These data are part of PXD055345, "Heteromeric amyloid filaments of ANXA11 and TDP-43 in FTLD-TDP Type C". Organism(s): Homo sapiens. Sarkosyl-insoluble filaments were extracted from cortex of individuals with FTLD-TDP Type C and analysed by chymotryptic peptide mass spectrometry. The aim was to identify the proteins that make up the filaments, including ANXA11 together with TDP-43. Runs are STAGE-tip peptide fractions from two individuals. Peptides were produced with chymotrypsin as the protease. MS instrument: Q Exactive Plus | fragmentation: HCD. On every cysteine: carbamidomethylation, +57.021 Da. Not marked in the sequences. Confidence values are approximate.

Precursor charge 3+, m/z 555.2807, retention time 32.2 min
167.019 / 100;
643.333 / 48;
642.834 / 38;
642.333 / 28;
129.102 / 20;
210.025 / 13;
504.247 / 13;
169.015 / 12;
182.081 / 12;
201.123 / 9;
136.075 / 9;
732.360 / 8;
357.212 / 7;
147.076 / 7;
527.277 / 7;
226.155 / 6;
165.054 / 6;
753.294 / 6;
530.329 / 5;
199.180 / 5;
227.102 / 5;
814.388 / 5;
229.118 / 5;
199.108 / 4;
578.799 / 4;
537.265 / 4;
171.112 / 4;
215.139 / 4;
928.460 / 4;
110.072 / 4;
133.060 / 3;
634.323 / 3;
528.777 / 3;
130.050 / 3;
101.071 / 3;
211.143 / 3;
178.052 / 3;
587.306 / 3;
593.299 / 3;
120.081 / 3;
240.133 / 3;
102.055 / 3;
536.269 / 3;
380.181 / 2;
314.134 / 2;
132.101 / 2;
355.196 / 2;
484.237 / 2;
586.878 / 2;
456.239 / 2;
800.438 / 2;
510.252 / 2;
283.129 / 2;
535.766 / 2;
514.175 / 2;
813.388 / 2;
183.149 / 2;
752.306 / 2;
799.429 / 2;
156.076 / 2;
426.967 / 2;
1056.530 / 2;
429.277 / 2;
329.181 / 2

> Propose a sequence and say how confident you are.
VEKQASRDLEQPTY
Conf.: 0.99
Alternatives: nothing close

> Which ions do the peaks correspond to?
101.071 immonium Q | 102.055 immonium E | 136.075 immonium Y | 182.081 y1+ | 201.123 a2+ | 229.118 b2+ | 283.129 y2+ | 357.212 b3+ | 380.181 y3+ | 578.799 b10++ | 634.323 b11-NH3++ | 642.834 b11++ | 643.333 b6+ | 732.360 y6-H2O+ | 799.429 b7+